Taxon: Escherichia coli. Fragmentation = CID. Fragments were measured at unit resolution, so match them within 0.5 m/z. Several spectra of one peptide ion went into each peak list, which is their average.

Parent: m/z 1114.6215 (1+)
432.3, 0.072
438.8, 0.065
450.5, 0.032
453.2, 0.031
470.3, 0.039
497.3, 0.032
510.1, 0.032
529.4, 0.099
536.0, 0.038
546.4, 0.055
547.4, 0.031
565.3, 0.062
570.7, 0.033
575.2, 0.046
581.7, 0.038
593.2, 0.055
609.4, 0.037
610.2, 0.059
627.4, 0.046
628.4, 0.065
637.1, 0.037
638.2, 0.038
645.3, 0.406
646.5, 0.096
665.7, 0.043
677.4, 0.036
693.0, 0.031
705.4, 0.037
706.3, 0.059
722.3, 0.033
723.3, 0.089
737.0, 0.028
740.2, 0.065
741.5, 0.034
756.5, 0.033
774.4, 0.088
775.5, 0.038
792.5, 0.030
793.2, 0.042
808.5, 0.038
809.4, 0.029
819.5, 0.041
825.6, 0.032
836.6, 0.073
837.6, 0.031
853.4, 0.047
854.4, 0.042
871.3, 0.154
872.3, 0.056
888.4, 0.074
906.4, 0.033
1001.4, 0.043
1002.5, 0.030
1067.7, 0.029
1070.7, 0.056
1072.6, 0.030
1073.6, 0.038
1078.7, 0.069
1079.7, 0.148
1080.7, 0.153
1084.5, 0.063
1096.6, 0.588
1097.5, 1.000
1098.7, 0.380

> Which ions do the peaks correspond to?
ion	m/z
prec-NH3	1097.5
prec-H2O	1096.6
y6	645.3
y8-NH3	871.3
y7	774.4
y8-NH3 isotope	872.3
y7 isotope	775.5

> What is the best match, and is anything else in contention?
- IINEVNGISR - very high

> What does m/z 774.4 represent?
m/z 774.4 is labelled y7, which refers to the last 7 residues (EVNGISR), charge 1+.

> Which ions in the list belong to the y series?
y6 and y7.